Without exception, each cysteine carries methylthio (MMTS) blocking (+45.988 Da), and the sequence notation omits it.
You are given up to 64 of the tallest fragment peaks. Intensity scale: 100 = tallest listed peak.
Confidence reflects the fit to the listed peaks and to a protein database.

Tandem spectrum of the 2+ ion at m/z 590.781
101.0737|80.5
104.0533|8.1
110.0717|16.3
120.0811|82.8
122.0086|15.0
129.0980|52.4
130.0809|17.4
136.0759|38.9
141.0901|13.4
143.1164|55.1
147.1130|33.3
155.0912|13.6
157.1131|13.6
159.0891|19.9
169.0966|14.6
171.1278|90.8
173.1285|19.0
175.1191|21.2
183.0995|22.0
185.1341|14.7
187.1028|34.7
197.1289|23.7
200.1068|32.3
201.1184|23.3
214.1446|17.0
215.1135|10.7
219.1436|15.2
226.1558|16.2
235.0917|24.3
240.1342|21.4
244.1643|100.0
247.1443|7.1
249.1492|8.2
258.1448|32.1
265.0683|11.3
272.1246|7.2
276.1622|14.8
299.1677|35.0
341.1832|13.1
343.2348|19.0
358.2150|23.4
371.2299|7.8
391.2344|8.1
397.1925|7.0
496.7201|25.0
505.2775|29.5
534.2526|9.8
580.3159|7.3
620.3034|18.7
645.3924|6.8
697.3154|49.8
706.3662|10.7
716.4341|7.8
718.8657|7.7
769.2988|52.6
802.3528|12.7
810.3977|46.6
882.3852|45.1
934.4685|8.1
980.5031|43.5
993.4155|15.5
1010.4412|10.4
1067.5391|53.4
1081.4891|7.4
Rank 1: VAQLCDFNPK
Probability correct: 99%
Other candidates: none
Calculated monoisotopic mass: 1179.5417 Da
Ion assignments:
y_1: 147.1130
y_2: 244.1643
y_4: 505.2775
y_5: 620.3034
y_6: 769.2988
y_7: 882.3852
y_8: 1010.4412
y_9: 1081.4891
b_3: 299.1677
y_2-H2O: 226.1558
y_3-NH3: 341.1832
y_8-NH3: 993.4155
y_8-H2O^2: 496.7201
a_2: 143.1164
immonium F: 120.0811
Probable second peptide in the scan: ISGLIYEETR/2 at m/z 590.82, with y_1 175.1191, b_3 258.1448, b_4 371.2299, y_4 534.2526, y_5 697.3154, y_6 810.3977, y_8 980.5031, y_9 1067.5391

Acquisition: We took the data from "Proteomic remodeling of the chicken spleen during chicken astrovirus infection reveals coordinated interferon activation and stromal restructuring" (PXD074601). Organism(s): Gallus gallus. The protein sample was treated with trypsin for digestion. Recorded on Q Exactive.